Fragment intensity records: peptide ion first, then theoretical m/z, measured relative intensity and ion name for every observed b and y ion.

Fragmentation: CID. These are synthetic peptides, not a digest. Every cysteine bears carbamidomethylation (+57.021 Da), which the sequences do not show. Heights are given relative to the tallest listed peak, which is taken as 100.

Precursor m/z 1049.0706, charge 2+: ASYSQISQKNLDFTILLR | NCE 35
401.287 10 y3
409.172 3 b4
514.371 6 y4
537.230 5 b5
554.275 1 b10++
615.419 19 y5
616.872 5 y10++
650.314 10 b6
668.331 2 b12++
724.417 5 y12++
737.346 4 b7
741.865 1 b13++
762.487 89 y6
780.959 8 y13++
792.389 2 b14++
844.988 7 y14++
848.931 3 b15++
865.405 7 b8
877.514 33 y7
888.504 27 y15++
905.473 2 b16++
962.015 5 b17++
970.036 9 y16++
990.598 28 y8
993.500 8 b9
1013.552 12 y17++
1104.641 78 y9
1107.543 8 b10
1220.627 13 b11
1232.736 49 y10
1335.654 45 b12
1360.795 23 y11
1447.827 100 y12
1482.722 4 b13
1560.911 20 y13
1583.770 2 b14
1688.969 3 y14
1696.854 6 b15
1776.001 2 y15
1809.938 3 b16
1923.022 7 b17

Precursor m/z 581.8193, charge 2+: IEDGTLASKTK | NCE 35
243.134 20 b2
248.160 6 y2
358.161 14 b3
374.732 3 y7++
376.255 6 y3
403.243 11 y8++
415.182 6 b4
458.243 5 b9++
460.756 64 y9++
463.287 23 y4
508.767 12 b10++
516.230 42 b5
525.277 39 y10++
534.325 39 y5
629.314 8 b6
647.409 36 y6
700.351 30 b7
748.456 15 y7
787.383 8 b8
805.478 39 y8
915.478 5 b9
920.505 100 y9
1016.526 8 b10
1049.547 12 y10

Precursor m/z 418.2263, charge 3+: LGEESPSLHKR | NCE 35
171.113 9 b2
175.119 2 y1
300.155 3 b3
369.224 4 y6++
412.741 14 y7++
429.198 1 b4
477.262 21 y8++
541.783 50 y9++
570.294 100 y10++

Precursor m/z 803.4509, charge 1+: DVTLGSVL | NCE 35
429.234 2 b4
486.256 8 b5
488.308 12 y5
573.288 17 b6
589.356 12 y6
672.356 100 b7

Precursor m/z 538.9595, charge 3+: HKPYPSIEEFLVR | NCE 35
175.119 10 y1
266.161 8 b2
267.674 3 y4++
274.187 24 y2
312.169 11 b5++
332.195 5 y5++
355.685 17 b6++
363.214 1 b3
387.271 29 y3
396.716 4 y6++
412.227 53 b7++
453.258 9 y7++
476.748 32 b8++
526.277 18 b4
534.340 46 y4
545.301 6 y9++
614.803 17 b10++
623.330 1 b5
663.382 81 y5
671.346 19 b11++
675.359 10 y11++
710.362 10 b6
720.880 12 b12++
739.406 6 y12++
792.425 100 y6
823.446 16 b7
905.509 19 y7
952.489 3 b8
992.541 9 y8
1081.531 2 b9
1089.594 3 y9

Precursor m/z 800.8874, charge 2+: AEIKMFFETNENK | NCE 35
261.156 6 y2
314.171 4 b3
367.669 1 y6++
390.198 2 y3
441.204 2 y7++
442.266 7 b4
504.241 11 y4
514.738 3 y8++
573.307 24 b5
580.258 1 y9++
605.289 20 y5
606.292 3 b10++
644.306 31 y10++
670.813 3 b11++
700.848 100 y11++
720.375 16 b6
727.835 3 b12++
734.332 16 y6
765.369 10 y12++
867.443 15 b7
881.400 40 y7
996.486 21 b8
1028.468 63 y8
1097.534 7 b9
1159.509 74 y9
1211.577 3 b10
1287.604 10 y10
1340.619 14 b11
1400.688 2 y11
1454.662 5 b12

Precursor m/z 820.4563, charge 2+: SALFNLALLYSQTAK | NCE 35
272.160 2 b3
319.198 6 y3
419.229 2 b4
447.256 17 y4
533.272 3 b5
534.288 54 y5
611.346 4 y11++
646.356 14 b6
684.880 4 y12++
697.352 100 y6
717.393 10 b7
741.422 5 y13++
810.436 53 y7
830.477 9 b8
923.520 55 y8
943.561 43 b9
994.557 58 y9
1106.625 34 b10
1107.641 19 y10
1193.656 17 b11
1221.684 15 y11
1321.715 8 b12
1368.752 8 y12
1422.763 4 b13
1493.800 4 b14